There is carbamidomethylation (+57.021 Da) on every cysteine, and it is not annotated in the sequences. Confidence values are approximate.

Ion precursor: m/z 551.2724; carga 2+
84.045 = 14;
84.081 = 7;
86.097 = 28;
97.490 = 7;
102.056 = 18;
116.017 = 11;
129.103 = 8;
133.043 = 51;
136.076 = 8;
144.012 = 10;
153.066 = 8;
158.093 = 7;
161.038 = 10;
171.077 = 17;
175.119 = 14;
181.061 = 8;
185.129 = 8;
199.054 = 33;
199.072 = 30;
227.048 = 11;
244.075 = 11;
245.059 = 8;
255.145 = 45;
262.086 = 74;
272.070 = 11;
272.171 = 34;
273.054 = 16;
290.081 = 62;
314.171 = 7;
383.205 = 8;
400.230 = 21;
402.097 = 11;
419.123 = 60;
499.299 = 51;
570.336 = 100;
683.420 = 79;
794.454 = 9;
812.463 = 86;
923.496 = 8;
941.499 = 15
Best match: CEELGLQPR, firm
Mods: only the fixed ones; Elemental formula: C45H76N14O16S; Calculated mass: 1100.5284 Da; Precursor error: +1.6 ppm; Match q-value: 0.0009; Precursor neutral mass: 1100.530 Da
Fragment matches:
ion	m/z
imm E-H2O	84.045
imm L/I	86.097
imm E	102.056
a1	133.043
y1-NH3	158.093
y1	175.119
y2-NH3	255.145
a2	262.086
b2-H2O	272.070
y2	272.171
b2	290.081
y3-NH3	383.205
y3	400.230
b3	419.123
y5	570.336
y6	683.420
y7-H2O	794.454
y7	812.463
y8-H2O	923.496
y8	941.499

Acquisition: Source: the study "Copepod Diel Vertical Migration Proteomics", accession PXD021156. The sample: organism: Pleuromamma xiphias; material: whole body (single copepod); setting: open ocean, subtropical Atlantic, plankton tow. enzyme=trypsin. Spectra were recorded on Q Exactive using HCD fragmentation.